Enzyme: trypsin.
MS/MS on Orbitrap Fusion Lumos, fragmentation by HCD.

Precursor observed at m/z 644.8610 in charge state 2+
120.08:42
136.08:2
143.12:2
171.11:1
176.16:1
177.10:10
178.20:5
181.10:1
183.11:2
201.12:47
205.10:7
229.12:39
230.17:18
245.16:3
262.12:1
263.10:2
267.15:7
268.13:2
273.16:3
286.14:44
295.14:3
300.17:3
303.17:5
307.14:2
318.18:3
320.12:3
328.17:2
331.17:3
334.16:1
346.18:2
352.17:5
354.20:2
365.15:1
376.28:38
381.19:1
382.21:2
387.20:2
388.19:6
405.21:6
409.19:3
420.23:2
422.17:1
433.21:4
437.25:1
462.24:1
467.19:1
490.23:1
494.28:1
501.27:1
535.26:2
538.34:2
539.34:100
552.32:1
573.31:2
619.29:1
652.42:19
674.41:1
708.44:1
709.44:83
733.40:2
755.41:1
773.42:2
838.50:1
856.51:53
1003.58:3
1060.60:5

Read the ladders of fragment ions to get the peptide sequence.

The precursor sits at m/z 644.8610 with charge 2+, so the neutral mass is 1287.707 Da.

y series read C-terminus first; origin at water plus a proton (19.018):
y1 376.28: +357.26 = K(+229.16)
y2 539.34: +163.06 = Y
y3 652.42: +113.08 = L/I
y4 709.44: +57.02 = G
y5 856.51: +147.07 = F
y6 1003.58: +147.07 = F
y7 1060.60: +57.02 = G
Remaining mass between the last y ion and MH+: 228.11 = perhaps D + L/I, or E + V (order unknown)

We read the b series from the N-terminus, starting from a proton (1.007):
b2 229.12: +228.11 = perhaps D + L/I, or E + V, or M + P (order unknown)
b3 286.14: +57.02 = G
b4 433.21: +147.07 = F

Together the steps give [228.11]GFFGLYK[TMT6plex], with each open stretch written as its mass. L = Leu or Ile.

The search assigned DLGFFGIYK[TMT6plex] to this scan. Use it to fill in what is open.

DL accounts for the 228.11 gap (calc. 228.111).
Calculated mass 1287.707 Da; observed 1287.707 Da.

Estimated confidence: 99%
Annotation: 376.28 -> y1, 539.34 -> y2, 652.42 -> y3, 709.44 -> y4, 856.51 -> y5, 1003.58 -> y6, 1060.60 -> y7, 229.12 -> b2, 286.14 -> b3, 433.21 -> b4, 268.13 -> b3-18, 619.29 -> b6-18, 201.12 -> a2, 405.21 -> a4, 143.12 -> int LG-28, 171.11 -> int LG, 177.10 -> int GF-28, 205.10 -> int GF, 267.15 -> int FF-28, 295.14 -> int FF, 318.18 -> int LGF, 352.17 -> int GFF, 409.19 -> int GFFG, 120.08 -> immonium F, 136.08 -> immonium Y, 230.17 -> whole tag